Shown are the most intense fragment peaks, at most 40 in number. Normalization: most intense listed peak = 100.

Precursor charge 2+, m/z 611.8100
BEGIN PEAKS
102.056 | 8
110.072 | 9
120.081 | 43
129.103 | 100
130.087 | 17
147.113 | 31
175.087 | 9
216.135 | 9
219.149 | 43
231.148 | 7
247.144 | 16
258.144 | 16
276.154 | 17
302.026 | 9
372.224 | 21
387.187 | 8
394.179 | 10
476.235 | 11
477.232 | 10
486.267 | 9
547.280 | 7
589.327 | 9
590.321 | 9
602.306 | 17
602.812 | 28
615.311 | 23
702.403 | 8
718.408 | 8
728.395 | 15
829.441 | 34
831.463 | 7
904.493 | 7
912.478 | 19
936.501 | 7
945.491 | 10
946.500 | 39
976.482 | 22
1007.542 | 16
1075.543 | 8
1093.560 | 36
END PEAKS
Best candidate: FVM[+15.9949]TIENPAGK, 0.99
Monoisotopic mass: 1221.6064 Da
Precursor mass error: -0.7 ppm
Matched intensity: 59%
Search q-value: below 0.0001
Source protein: Titin (TTN, Q8WZ42)
Protein's organism: Homo sapiens
Residues the ladder does not order: P8-G10
Annotation: 147.113 is y1 | 372.224 is y4 | 486.267 is y5 | 615.311 is y6 | 728.395 is y7 | 829.441 is y8 | 976.482 is y9 | 1075.543 is y10 | 247.144 is b2 | 394.179 is b3 | 129.103 is y1-H2O | 130.087 is y1-NH3 | 258.144 is y3-NH3 | 912.478 is y9-CH4SO | 219.149 is a2 | 102.056 is imm E | 120.081 is imm F

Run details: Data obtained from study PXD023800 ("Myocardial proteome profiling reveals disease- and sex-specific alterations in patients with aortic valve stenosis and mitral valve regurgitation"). Origin (species): Homo sapiens. Left ventricular myocardial biopsies from patients with aortic valve stenosis, mitral valve regurgitation and healthy donor hearts were profiled by label-free proteomics to find disease- and sex-specific protein changes. Individual samples were measured on an Orbitrap Fusion, and a pooled reference peptide mix from all groups was measured on a Q Exactive HF-X. Sample conditions: run type: pooled QC; method: Q Exactive HF-X, label-free data-dependent acquisition, unfractionated. The enzyme used for digestion was trypsin. Fragmentation type: HCD.